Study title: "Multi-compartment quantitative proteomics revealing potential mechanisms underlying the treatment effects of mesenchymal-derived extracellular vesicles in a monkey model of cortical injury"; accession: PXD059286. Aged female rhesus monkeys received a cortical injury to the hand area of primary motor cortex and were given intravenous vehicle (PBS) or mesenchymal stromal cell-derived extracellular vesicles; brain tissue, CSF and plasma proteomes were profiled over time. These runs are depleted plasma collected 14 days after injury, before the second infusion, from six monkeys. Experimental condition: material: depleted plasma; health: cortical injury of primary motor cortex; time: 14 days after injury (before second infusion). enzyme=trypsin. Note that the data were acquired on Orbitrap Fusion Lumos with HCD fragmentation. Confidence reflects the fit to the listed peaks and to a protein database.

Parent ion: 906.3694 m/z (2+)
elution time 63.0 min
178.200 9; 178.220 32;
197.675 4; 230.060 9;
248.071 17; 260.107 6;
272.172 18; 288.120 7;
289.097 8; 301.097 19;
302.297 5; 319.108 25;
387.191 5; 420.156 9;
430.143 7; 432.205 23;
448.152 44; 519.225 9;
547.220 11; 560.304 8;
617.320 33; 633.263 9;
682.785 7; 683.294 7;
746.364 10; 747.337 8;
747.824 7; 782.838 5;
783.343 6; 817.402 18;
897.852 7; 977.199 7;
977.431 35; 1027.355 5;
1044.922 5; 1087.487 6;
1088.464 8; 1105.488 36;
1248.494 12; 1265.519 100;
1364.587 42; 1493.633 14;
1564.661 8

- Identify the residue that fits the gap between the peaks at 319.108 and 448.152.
  The peaks are 129.044 apart, matching glutamate (E) with residue mass 129.043.

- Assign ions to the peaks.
  y2 272.172, y3 432.205, y4 560.304, y5 617.320, y6 746.364, y7 817.402, y8 977.431, y9 1105.488, y10 1265.519, y10++ 633.263, y11 1364.587, y12 1493.633, y13 1564.661, y13++ 782.838, b2 248.071, b3 319.108, b4 448.152, b5 547.220, y9-H2O 1087.487, y9-NH3 1088.464, y10-NH3 1248.494, b2-H2O 230.060, b3-H2O 301.097, b4-H2O 430.143, a4 420.156, a5 519.225, precursor-NH3++ 897.852, int. VC(+57.02) 260.107, int. SAE 288.120, int. C(+57.02)Q 289.097, int. SAEV 387.191, y13++ isotope 783.343

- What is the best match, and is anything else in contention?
  1. C(+57.02)SAEVC(+57.02)QC(+57.02)AEGKC(+57.02)PR: firm, 99%

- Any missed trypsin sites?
  1; cleavage was missed after K12.

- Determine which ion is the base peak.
  For m/z 1265.519, the assignment is y10: the last 10 residues (CQCAEGKCPR), charge 1+.